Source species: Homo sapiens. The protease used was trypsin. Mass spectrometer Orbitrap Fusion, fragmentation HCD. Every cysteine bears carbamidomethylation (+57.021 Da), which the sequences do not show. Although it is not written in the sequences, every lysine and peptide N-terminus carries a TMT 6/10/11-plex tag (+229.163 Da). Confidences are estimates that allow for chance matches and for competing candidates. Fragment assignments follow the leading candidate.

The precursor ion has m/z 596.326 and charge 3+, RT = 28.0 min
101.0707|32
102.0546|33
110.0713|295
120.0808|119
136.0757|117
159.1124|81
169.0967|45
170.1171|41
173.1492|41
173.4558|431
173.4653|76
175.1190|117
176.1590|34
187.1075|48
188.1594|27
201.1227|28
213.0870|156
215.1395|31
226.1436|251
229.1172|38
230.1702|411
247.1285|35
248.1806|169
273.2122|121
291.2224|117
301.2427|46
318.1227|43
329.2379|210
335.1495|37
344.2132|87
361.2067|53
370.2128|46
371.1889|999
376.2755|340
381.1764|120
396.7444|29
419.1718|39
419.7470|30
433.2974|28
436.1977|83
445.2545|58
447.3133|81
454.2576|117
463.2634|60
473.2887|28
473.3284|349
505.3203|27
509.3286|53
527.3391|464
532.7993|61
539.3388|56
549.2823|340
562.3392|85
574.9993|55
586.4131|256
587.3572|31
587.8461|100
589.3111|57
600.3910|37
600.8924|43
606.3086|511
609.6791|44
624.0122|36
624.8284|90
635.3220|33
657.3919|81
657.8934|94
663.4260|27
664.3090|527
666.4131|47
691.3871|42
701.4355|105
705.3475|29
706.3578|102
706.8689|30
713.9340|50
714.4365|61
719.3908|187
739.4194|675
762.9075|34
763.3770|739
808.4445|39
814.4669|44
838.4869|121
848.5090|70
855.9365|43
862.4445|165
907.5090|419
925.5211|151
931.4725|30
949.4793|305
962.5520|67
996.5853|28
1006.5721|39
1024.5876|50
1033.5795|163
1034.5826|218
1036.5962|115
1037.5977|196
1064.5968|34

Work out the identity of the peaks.
y(1)+ +R	175.12
y(2)+ +C	335.15
y(3)+ +T	436.20
y(4)+ +L	549.28
y(5)+ +D	664.31
y(6)+ +V	763.38
y(7)+ +V	862.44
y(8)+ +S	949.48
b(1)+ +V	329.24
b(3)+ +PT	527.34
b(5)+ +PD	739.42
b(6)+ +V	838.49
b(7)+ +S	925.52
b(8)+ +V	1024.59
y(2)-NH3+	318.12
y(3)-NH3+	419.17
y(8)-H2O+	931.47
b(3)-H2O+	509.33
b(7)-H2O+	907.51
b(8)-H2O+	1006.57
a(1)+	301.24
whole tag	230.17

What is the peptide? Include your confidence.
VPTPDVSVVDLTCR
Confidence: near certain, 99%
Not ruled out: nothing close